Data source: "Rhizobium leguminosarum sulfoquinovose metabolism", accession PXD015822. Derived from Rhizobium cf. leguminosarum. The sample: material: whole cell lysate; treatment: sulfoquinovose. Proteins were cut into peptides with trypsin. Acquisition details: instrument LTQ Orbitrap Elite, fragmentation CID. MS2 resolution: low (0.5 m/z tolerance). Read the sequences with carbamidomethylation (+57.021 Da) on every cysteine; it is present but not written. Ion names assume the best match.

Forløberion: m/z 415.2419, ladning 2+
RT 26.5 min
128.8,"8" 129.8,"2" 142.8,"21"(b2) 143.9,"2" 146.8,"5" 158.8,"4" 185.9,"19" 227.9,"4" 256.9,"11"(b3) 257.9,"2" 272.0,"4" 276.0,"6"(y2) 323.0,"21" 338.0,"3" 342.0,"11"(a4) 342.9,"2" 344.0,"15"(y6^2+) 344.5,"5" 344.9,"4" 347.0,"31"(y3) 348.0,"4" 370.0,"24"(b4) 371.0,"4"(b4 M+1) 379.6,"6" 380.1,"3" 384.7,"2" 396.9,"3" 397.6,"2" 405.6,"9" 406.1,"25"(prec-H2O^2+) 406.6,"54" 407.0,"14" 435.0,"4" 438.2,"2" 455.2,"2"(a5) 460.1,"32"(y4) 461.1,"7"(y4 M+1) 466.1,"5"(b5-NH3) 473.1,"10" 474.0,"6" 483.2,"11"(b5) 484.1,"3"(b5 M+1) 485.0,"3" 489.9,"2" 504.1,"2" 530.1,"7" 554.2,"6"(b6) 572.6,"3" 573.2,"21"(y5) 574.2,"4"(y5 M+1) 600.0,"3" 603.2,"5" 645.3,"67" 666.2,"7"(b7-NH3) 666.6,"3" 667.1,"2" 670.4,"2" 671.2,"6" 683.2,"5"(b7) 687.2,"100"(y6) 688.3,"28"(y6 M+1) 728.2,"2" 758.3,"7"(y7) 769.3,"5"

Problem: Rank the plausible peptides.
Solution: AANLLAEK - 0.99

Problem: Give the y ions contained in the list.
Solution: y2, y3, y4, y5, y6 and y7.